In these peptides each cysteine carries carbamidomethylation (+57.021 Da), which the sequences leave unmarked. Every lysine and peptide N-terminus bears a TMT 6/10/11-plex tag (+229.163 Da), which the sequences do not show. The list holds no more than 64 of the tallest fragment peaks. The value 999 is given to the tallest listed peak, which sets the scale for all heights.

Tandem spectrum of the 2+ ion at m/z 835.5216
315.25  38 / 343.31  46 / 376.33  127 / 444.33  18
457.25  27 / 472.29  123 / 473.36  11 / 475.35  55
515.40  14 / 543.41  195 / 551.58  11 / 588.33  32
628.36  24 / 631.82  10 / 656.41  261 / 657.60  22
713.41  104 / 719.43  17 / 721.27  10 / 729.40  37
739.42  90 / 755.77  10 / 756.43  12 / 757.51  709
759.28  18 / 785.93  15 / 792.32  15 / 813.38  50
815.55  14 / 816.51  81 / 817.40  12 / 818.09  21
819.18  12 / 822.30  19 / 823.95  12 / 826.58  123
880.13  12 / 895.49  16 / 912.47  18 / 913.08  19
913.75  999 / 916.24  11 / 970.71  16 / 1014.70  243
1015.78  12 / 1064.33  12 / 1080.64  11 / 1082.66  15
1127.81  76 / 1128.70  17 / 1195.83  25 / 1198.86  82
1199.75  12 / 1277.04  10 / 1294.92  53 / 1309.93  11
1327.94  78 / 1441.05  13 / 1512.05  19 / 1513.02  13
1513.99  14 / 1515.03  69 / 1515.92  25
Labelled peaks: 376.33 -> y1 +K, 475.35 -> y2 +V, 588.33 -> y3 +L, 816.51 -> y5 +PM, 913.75 -> y6 +P, 1014.70 -> y7 +T, 1127.81 -> y8 +L, 1198.86 -> y9 +A, 1327.94 -> y10 +E, 343.31 -> b1 +I, 472.29 -> b2 +E, 543.41 -> b3 +A, 656.41 -> b4 +L, 757.51 -> b5 +T, 1195.83 -> b9, 1294.92 -> b10 +V, 739.42 -> b5-18, 315.25 -> a1, 628.36 -> a4, 729.40 -> a5, 826.58 -> precursor-18(2+), 473.36 -> b2 iso1, 657.60 -> b4 iso1, 817.40 -> y5 iso1, 1015.78 -> y7 iso1, 1128.70 -> y8 iso1, 1199.75 -> y9 iso1
Peptide: IEALTPPMLVK, almost certain, 99%
Modified residues: only the fixed ones | Calculated mass: 1669.0254 Da | Cleavages seen: 9 of 10 | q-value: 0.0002 | Taxon: Paratrimastix pyriformis | Observed mass: 1669.029 Da

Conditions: Organism(s): Paratrimastix pyriformis. Experimental condition: material: cells; tmt channels: differential centrifugation subcellular fractions (LOPIT). The digesting enzyme was trypsin. The fragmentation method was CID, and the measurements were made on Orbitrap Fusion. Fragment tolerance: 0.5 m/z.